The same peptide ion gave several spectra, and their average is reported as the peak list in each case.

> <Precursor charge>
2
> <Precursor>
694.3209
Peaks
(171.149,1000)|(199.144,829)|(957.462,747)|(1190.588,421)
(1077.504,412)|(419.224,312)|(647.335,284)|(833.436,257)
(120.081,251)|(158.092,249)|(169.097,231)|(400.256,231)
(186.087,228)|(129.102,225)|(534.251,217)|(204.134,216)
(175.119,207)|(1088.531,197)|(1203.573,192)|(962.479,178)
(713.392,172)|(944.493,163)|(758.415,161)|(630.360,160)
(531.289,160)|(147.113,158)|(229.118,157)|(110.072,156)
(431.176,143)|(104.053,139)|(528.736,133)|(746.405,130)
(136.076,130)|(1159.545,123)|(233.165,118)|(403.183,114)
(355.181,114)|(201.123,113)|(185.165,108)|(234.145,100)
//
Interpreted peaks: y9 at 957.462 | y1-NH3 at 158.092 | y1 at 175.119 | b4 at 431.176 | imm. M at 104.053 | y11 at 1159.545 | a4 at 403.183
Proposed peptide: MPAMPEGAEEGIR (90%)
Elemental formula: C57H94N16O20S2
Monoisotopic mass: 1386.6272 Da
Share of listed intensity explained: 18%
Protein match: Pyruvate dehydrogenase E1 component (aceE, P0AFG8)
Protein positions: 699-711
Stretches of unproven order: M1-P2, A3-M4, P5-I12

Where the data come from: In terms of species, the sample is from Escherichia coli. Fragmented using HCD.